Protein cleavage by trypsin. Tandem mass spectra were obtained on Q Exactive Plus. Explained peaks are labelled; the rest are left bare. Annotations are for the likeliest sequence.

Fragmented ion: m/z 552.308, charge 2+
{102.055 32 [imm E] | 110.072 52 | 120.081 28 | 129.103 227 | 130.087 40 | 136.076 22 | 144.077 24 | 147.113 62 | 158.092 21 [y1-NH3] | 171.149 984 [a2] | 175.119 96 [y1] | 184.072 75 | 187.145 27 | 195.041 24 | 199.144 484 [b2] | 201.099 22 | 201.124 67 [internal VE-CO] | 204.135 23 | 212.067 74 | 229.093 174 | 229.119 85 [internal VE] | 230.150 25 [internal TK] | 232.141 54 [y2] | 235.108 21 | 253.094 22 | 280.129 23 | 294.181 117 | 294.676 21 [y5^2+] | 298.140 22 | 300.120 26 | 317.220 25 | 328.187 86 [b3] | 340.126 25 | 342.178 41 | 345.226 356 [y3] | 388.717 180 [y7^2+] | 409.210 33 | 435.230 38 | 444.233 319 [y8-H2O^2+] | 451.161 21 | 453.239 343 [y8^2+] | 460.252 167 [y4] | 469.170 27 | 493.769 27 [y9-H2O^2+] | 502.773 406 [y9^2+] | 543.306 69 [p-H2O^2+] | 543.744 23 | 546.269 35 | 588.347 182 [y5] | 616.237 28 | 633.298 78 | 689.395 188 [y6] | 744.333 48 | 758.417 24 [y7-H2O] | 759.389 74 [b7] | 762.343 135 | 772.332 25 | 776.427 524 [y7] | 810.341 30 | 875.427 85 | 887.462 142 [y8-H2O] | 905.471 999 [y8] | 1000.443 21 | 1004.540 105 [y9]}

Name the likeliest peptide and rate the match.
VVESTKDLGR 99%

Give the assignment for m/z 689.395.
Peak at m/z 689.395, assigned y6: the last 6 residues (TKDLGR), charge 1+.